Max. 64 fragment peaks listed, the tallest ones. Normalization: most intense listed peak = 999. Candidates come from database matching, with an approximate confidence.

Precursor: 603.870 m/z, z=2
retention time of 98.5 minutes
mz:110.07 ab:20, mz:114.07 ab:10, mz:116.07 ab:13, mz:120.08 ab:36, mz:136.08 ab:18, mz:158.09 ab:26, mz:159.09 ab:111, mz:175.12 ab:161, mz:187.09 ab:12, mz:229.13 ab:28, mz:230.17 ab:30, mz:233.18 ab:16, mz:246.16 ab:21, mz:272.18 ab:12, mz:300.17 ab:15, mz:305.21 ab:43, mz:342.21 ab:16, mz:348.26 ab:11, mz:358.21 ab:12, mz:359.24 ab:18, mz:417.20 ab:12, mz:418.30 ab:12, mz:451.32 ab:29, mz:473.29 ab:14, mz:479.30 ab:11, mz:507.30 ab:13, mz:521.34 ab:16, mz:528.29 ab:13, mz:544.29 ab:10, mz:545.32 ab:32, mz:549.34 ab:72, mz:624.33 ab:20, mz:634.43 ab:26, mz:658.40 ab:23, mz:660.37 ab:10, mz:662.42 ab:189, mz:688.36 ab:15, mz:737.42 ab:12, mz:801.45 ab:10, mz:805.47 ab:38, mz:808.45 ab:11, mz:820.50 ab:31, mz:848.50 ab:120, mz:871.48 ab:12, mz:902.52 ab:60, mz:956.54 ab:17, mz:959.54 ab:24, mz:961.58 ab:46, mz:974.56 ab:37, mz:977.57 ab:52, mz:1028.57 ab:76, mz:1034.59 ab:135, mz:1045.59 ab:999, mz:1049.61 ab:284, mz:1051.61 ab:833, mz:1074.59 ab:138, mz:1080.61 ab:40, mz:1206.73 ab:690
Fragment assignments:
* 175.12 = y1
* 246.16 = y2
* 359.24 = y3
* 545.32 = y4
* 658.40 = y5
* 805.47 = y6
* 549.34 = b2
* 662.42 = b3
* 848.50 = b4
* 961.58 = b5
* 158.09 = y1-NH3
* 229.13 = y2-NH3
* 342.21 = y3-NH3
* 528.29 = y4-NH3
* 521.34 = a2
* 634.43 = a3
* 820.50 = a4
* 1206.73 = precursor
* 120.08 = immonium F
* 159.09 = immonium W
* 305.21 = tag ion
First choice: [TMTpro]-PFLWLAR
Match probability: 0.99
PTMs: a TMTpro tag on the N-terminus
Chemical formula: C54[13C]7H92N12[15N]2O11
Intensity explained: 37%
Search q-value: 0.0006
Protein's organism: Rattus norvegicus
Precursor neutral mass: 1205.725 Da
Order taken from the database: none

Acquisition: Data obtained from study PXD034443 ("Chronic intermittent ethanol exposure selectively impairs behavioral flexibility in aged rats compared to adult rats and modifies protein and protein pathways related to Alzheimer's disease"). The origin of the sample is Rattus norvegicus. Sample conditions: material: hippocampus; time: young adult (8 weeks old at start); tmt mix: ethanol gavage and water gavage rats; fraction: 8. The protein sample was treated with trypsin for digestion. Analysis was carried out on Q Exactive HF.